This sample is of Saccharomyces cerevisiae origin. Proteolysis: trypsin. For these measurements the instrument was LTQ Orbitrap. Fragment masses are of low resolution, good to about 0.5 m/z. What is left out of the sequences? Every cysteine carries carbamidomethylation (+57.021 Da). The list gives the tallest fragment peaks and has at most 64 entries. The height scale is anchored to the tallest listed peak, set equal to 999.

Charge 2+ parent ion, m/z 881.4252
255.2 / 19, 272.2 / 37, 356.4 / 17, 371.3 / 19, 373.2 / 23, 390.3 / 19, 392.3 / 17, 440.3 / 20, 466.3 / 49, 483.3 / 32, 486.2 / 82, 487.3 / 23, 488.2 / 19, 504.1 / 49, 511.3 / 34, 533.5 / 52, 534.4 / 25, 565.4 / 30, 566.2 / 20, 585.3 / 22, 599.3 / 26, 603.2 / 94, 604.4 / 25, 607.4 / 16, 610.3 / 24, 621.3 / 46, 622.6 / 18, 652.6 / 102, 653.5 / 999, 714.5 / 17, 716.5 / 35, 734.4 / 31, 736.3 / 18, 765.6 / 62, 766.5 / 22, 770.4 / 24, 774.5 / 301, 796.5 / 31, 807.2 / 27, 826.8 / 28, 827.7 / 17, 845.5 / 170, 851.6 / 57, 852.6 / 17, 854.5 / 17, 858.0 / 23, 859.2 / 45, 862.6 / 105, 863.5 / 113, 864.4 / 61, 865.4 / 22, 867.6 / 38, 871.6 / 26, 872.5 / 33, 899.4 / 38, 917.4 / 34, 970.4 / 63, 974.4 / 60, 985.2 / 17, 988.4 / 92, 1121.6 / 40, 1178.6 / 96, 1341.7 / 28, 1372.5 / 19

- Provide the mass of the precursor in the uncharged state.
  Subtract 1.00728 from the m/z and multiply the result by 2: 1760.836 Da.

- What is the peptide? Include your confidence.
  GIYSYGFEAPSSIQSR
Confidence: secure, 99%
Alternative assignments: none close

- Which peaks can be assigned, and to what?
  373.2  y3-NH3
390.3  y3
486.2  y4-NH3
487.3  y4-NH3 13C
770.4  b7-H2O
774.5  y7
796.5  y14++
845.5  y8
872.5  prec-H2O++
899.4  b8-H2O
917.4  b8
970.4  b9-H2O
988.4  b9
1121.6  y10
1178.6  y11
1341.7  y12

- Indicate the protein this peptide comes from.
  ATP-dependent RNA helicase FAL1 (FAL1, Q12099), residues 37 to 52.

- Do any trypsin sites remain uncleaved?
  None present.